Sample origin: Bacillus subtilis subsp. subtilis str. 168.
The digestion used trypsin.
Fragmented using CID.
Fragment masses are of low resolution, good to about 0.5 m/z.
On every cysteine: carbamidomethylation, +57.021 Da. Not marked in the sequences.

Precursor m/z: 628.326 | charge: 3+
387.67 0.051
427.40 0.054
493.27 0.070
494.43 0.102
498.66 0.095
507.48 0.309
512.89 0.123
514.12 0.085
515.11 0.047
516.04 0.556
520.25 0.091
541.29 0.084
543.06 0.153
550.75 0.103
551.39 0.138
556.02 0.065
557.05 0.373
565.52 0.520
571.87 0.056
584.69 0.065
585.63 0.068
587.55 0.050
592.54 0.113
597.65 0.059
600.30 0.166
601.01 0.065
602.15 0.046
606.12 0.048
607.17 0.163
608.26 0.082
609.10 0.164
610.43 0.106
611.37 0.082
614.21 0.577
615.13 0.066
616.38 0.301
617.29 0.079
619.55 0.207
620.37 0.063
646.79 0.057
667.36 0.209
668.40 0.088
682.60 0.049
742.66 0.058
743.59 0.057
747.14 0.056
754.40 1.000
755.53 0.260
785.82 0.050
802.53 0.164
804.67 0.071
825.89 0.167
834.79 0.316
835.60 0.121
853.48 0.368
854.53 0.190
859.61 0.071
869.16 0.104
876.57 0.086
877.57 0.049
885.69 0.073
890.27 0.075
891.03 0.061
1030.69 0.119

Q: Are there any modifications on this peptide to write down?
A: Affirmative: carbamylation on K10.

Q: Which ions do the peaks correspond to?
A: y4 520.25; y5 +F 667.36; y6 +S 754.40; y7 +V 853.48; y7 2+ 427.40; y8 2+ +K(carb) 512.89; y9 2+ +G 541.29; b5 493.27; b8 +VPI 802.53; b9 +G 859.61; b10 +K(carb) 1030.69; b10 2+ 516.04; b11 2+ +V 565.52; b12 2+ +S 609.10; b13 2+ +F 682.60; b14 2+ +E 747.14; b14 3+ 498.66; b15 2+ +D 804.67; b16 2+ or y15-H2O 2+ 869.16; y5 isotope 668.40; y6 isotope 755.53; y7 isotope 854.53

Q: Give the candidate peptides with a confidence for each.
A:
1. AGNIHVPIGK(carb)VSFEDEK: 0.90

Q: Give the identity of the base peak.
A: At m/z 754.40: y6, corresponding to the last 6 residues (SFEDEK), charge 1+.

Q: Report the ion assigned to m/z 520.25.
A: The identity of the m/z 520.25 peak is y4: the last 4 residues (EDEK), charge 1+.

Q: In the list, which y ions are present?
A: y4, y5, y6, y7, y8 and y9.

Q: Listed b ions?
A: b5, b8, b9, b10, b11, b12, b13, b14 and b15.